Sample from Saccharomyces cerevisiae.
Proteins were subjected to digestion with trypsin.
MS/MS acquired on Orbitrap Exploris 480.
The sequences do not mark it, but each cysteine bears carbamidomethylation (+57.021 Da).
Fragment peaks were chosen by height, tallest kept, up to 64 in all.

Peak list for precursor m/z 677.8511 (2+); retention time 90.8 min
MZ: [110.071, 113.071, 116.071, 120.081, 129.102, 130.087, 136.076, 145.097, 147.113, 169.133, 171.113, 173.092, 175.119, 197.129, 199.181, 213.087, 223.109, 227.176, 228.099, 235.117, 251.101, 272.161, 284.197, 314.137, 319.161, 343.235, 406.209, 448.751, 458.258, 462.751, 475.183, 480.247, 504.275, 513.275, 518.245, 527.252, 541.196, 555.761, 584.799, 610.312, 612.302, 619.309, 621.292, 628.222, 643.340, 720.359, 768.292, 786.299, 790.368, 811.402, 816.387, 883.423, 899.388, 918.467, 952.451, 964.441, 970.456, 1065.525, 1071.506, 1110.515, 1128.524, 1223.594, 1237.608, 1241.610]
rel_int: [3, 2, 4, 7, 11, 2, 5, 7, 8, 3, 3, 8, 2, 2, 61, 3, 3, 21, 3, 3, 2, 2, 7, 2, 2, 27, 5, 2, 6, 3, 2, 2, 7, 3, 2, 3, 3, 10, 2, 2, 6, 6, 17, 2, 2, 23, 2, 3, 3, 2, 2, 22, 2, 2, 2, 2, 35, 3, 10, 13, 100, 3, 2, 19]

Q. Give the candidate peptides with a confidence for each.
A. ILGTSYVM[Dioxidation]DPVK 90%

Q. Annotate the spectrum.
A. y1 +K at 147.11, y3 +PV at 343.24, y4 +D at 458.26, y5 +M[Dioxidation] at 621.29, y6 +V at 720.36, y7 +Y at 883.42, y8 +S at 970.46, y9 +T at 1071.51, y10 +G at 1128.52, y11 +L at 1241.61, b2 +IL at 227.18, b3 +G at 284.20, y1-18 at 129.10, y1-17 at 130.09, y8-18 at 952.45, y9-18^2 at 527.25, y10-18 at 1110.52, y10-18^2 at 555.76, y11-18 at 1223.59, y11-18^2 at 612.30, a2 at 199.18, int PV-28 at 169.13, int LG at 171.11, int PV at 197.13, int DP at 213.09, int SY-28 at 223.11, int SY at 251.10, int LGT at 272.16, int VM[Dioxidation]DP at 475.18, int YVM[Dioxidation]D at 541.20, immonium Y at 136.08

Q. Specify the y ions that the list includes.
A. y1, y3, y4, y5, y6, y7, y8, y9, y10 and y11.